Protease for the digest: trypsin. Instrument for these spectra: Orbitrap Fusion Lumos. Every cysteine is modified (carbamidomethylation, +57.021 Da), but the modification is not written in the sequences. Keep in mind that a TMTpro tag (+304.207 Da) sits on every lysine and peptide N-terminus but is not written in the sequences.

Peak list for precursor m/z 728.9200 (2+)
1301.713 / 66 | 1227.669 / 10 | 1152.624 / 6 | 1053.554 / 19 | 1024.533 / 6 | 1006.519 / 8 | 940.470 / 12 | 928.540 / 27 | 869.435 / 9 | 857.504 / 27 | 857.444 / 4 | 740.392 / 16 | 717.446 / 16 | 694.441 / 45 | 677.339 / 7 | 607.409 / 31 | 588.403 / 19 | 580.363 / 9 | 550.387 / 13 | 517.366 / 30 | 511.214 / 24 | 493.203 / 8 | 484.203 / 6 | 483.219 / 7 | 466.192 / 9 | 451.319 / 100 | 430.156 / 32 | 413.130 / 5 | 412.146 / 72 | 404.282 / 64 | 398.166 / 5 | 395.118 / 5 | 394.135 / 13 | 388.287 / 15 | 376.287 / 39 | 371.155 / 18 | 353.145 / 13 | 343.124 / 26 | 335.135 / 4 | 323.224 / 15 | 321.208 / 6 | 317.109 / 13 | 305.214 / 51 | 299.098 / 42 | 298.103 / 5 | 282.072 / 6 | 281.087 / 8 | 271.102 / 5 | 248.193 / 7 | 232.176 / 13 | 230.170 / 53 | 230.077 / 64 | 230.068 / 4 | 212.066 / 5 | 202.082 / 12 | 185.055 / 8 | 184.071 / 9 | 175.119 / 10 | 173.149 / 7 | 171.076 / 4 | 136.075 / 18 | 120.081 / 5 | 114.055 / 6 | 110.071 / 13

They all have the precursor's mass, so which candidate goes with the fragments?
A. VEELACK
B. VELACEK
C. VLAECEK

Answer: C
b and y ions with a match: 4 for A, 7 for B and 11 for C.

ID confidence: 0.99
Interpreted peaks: 451.319 is y1, 580.363 is y2, 740.392 is y3, 869.435 is y4, 940.470 is y5, 1053.554 is y6, 404.282 is b1, 517.366 is b2, 588.403 is b3, 717.446 is b4, 1006.519 is b6, 376.287 is a1, 305.214 is cleaved tag